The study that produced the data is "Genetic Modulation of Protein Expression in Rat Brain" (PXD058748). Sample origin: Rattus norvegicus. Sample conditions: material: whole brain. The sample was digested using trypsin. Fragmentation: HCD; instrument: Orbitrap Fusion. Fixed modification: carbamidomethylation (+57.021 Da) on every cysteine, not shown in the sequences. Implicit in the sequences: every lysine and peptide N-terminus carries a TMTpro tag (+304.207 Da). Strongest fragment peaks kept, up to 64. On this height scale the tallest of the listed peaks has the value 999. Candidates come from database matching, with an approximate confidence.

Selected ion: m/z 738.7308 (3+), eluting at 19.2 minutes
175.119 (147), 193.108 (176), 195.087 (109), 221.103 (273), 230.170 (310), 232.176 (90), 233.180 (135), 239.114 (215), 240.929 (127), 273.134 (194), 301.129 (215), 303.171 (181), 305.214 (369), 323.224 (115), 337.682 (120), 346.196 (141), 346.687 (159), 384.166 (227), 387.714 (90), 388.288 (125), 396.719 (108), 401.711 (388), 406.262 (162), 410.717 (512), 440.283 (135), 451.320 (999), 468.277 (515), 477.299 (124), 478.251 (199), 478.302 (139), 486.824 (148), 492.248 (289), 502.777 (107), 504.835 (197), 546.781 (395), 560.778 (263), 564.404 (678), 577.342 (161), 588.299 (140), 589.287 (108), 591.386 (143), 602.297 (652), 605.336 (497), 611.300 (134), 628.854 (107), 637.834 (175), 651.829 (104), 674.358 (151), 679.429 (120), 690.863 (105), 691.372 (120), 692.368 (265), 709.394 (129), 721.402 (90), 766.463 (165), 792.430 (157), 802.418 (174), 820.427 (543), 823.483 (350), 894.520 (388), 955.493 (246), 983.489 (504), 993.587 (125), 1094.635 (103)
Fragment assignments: 221.103 internal HT-H2O, 239.114 internal HT, 273.134 internal YH-CO, 301.129 internal YH, 303.171 b2^2+, 305.214 tag ion, 337.682 b3-H2O^2+, 346.687 b3^2+, 401.711 b4-H2O^2+, 410.717 b4^2+, 440.283 a1, 451.320 y1, 468.277 b1, 492.248 b5^2+, 560.778 b6^2+, 564.404 y2, 577.342 a2, 602.297 b7-H2O^2+, 605.336 b2, 611.300 b7^2+, 651.829 b8-H2O^2+, 674.358 b3-H2O, 679.429 y3, 692.368 b3, 766.463 y4, 792.430 a4, 802.418 b4-H2O, 820.427 b4, 823.483 y5, 894.520 y6, 955.493 a5, 983.489 b5, 993.587 y7, 1094.635 y8
Sequences that fit:
#1 YHSQYHTVAGSDIK [confident]
Modified residues: only the fixed ones; Formula: C87[13C]14H154N22[15N]4O29; Matched intensity: 70%; Bonds covered: 13 of 13; Protein's organism: Rattus norvegicus; Precursor neutral mass: 2213.171 Da; Order not fixed by the main ion series: none